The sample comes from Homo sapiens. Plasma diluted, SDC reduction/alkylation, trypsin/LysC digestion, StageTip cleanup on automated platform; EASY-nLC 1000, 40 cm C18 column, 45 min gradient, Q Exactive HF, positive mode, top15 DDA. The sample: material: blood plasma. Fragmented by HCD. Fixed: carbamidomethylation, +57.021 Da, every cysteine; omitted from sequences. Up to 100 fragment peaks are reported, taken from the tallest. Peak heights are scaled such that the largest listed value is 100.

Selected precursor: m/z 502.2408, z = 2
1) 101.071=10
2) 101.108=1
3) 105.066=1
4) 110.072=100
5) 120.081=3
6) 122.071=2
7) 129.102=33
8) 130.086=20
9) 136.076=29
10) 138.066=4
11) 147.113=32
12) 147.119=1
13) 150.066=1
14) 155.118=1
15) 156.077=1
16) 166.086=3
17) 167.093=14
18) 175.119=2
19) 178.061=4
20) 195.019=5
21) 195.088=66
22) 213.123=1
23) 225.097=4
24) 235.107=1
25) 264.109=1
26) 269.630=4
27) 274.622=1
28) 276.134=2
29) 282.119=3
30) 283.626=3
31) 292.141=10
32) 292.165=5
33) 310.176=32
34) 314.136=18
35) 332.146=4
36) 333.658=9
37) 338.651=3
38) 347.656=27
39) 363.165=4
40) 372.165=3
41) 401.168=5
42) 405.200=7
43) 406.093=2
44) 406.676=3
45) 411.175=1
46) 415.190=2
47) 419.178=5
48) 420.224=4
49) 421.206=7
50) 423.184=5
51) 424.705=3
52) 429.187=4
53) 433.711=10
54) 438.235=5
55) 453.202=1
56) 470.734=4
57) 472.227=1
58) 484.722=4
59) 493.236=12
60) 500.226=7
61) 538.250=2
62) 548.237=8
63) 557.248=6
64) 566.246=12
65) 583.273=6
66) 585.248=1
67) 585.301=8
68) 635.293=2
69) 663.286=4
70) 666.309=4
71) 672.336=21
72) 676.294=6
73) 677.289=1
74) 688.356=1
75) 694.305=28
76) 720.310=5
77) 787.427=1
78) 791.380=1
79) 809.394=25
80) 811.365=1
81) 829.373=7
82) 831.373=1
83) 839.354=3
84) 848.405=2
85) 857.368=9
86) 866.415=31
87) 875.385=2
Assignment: HGHSFQYK
Conf.: 99%
Competing matches: nothing close
Modifications: none
Error: -0.1 ppm
Explained intensity: 86%
Protein: Ceruloplasmin (CP, P00450)
Species: Homo sapiens
Order not shown by the fragments: none
Explained peaks: imm. Q = 101.07, imm. K = 101.11, imm. H = 110.07, imm. F = 120.08, y1-H2O = 129.10, y1-NH3 = 130.09, imm. Y = 136.08, y1 = 147.11, a2 = 167.09, b2 = 195.09, int HS = 225.10, int SF = 235.11, int GHS-H2O = 264.11, b5-H2O(2+) = 274.62, int FQ = 276.13, int GHS = 282.12, b5(2+) = 283.63, y2-H2O = 292.17, y2 = 310.18, b3-H2O = 314.14, b3 = 332.15, b6-H2O(2+) = 338.65, b6(2+) = 347.66, int SFQ = 363.17, int HSF = 372.17, b4-H2O = 401.17, y6(2+) = 405.20, b4 = 419.18, y3-H2O = 420.22, y3-NH3 = 421.21, y7-H2O(2+) = 424.71, b7(2+) = 429.19, y7(2+) = 433.71, y3 = 438.24, parent-H2O(2+) = 493.24, int HSFQ = 500.23, a5 = 538.25, b5-H2O = 548.24, b5 = 566.25, y4 = 585.30, a6 = 666.31, y5 = 672.34, b6-H2O = 676.29, b6 = 694.31, y6-H2O = 791.38, y6 = 809.39, a7 = 829.37, b7-H2O = 839.35, y7-H2O = 848.41, b7 = 857.37, y7 = 866.42